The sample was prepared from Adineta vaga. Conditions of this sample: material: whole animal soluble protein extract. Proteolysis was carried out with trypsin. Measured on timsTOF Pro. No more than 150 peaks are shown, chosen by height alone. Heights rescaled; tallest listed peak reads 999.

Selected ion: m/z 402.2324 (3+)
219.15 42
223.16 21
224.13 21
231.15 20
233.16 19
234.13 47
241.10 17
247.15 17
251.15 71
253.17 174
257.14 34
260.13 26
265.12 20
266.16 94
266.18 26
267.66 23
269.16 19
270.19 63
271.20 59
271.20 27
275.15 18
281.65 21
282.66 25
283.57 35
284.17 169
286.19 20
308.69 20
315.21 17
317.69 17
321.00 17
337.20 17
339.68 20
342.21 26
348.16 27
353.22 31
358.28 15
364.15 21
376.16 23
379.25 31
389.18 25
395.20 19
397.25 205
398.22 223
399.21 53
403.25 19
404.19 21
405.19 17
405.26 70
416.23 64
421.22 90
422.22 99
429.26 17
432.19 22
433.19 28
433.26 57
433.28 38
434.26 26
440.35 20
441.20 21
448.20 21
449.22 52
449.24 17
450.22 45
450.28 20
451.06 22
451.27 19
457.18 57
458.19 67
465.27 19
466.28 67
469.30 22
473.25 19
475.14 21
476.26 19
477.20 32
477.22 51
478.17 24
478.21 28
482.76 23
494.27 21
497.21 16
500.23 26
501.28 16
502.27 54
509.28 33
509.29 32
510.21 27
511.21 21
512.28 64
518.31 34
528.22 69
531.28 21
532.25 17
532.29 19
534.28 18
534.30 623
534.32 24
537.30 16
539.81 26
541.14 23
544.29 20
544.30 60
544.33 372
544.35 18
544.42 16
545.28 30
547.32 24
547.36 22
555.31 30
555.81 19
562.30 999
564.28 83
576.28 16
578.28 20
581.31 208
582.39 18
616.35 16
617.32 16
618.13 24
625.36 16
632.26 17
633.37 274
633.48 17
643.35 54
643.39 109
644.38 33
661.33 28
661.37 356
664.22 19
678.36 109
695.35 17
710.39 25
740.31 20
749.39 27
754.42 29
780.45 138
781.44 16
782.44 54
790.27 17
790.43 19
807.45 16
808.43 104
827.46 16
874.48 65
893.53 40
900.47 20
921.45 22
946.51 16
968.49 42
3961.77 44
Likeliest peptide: IRYEVFIHK (prob. 99%)
Calculated monoisotopic mass: 1203.6764 Da
Matched intensity: 51%
Bond coverage: 6 of 8
Order not shown by the fragments: I1-R2, H8-K9
Fragment annotation: 253.17 = b(2)-NH3+, 266.16 = y(2)-H2O+, 270.19 = b(2)+, 281.65 = b(4)++, 284.17 = y(2)+, 379.25 = y(3)-H2O+, 397.25 = y(3)+, 398.22 = int(FIH), 405.26 = a(3)+, 416.23 = b(3)-NH3+, 433.26 = b(3)+, 434.26 = b(3)+ isotope, 534.30 = a(4)+, 537.30 = y(8)-H2O++, 544.29 = b(4)-H2O+, 544.33 = y(4)+, 545.28 = b(4)-NH3+, 562.30 = b(4)+, 633.37 = a(5)+, 643.35 = b(5)-H2O+, 643.39 = y(5)+, 661.37 = b(5)+, 754.42 = y(6)-H2O+, 790.43 = b(6)-H2O+, 808.43 = b(6)+